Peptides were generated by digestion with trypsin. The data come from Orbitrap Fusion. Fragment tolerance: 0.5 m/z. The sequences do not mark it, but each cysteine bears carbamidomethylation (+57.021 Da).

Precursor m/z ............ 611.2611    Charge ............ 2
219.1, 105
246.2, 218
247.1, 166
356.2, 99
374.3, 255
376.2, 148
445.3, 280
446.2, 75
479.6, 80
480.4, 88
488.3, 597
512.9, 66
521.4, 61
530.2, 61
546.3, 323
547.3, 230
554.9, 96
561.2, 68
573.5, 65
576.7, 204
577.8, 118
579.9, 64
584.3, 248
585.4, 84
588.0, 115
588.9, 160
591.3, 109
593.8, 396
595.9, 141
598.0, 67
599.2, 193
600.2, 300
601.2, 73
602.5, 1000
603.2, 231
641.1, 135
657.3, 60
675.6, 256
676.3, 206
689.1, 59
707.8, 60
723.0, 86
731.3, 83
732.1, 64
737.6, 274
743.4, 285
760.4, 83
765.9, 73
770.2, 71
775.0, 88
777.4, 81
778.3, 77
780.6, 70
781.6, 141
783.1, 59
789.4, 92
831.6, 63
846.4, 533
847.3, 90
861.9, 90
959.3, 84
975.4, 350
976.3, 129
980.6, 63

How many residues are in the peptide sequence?
Number of residues: 11.

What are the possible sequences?
DMEGNETAQAR
Posterior probability: 0.99
Lower-ranked matches: none close

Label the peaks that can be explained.
246.2 y2, 374.3 y3, 445.3 y4, 546.3 y5, 789.4 y7, 846.4 y8, 975.4 y9, 488.3 y9²⁺, 247.1 b2, 376.2 b3, 676.3 b6, 777.4 b7, 356.2 y3-H2O, 657.3 y6-H2O, 530.2 b5-NH3, 760.4 b7-NH3, 219.1 a2, 602.5 prec-H2O²⁺, 446.2 y4 M+1, 847.3 y8 M+1, 976.3 y9 M+1

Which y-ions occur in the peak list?
y2, y3, y4, y5, y7, y8 and y9.

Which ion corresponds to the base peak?
The peak at m/z 602.5 is prec-H2O²⁺: the whole peptide after loss of water.